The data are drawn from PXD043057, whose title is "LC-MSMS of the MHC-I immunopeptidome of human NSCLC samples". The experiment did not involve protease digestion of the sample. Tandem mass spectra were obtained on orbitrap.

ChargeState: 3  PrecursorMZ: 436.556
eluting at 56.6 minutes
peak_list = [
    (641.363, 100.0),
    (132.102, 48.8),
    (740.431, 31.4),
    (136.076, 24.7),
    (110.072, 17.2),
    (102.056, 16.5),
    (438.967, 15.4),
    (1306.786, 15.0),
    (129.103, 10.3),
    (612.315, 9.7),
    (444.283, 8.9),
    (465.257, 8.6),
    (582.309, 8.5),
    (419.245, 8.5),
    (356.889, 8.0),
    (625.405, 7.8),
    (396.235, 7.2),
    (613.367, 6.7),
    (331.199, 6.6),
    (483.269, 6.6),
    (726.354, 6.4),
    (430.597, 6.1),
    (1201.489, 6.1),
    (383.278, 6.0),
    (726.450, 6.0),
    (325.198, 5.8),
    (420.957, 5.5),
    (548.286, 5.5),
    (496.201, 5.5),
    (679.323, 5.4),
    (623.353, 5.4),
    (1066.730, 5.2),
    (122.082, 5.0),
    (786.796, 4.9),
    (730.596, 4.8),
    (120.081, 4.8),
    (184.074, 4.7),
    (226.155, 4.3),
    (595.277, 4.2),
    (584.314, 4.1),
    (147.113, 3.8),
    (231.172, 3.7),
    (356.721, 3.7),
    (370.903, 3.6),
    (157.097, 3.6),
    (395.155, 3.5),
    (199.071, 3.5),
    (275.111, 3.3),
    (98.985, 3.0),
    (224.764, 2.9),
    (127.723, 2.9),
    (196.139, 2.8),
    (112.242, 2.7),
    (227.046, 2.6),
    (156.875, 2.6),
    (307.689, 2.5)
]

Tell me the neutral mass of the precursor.
1306.646 Da, calculated as (m/z − 1.00728) × 3.

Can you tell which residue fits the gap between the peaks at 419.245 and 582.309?
Delta = 163.064; match: tyrosine (Y) (residue mass 163.063).

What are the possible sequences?
RPAASENYMRL
Estimated confidence: confident

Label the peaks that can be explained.
mz,ion
102.056,imm(E)
132.102,y1+
136.076,imm(Y)
325.198,b3+
396.235,b4+
419.245,y3+
465.257,b5-H2O+
483.269,b5+
582.309,y4+
584.314,a6+
612.315,b6+
679.323,y5-NH3+
726.354,b7+
Another precursor seems to contribute: RLLLETHLPSK (3+, m/z 436.27): y1+ 147.113, y3+ 331.199, b3+ 383.278, y4+ 444.283, b5+ 625.405, b6+ 726.450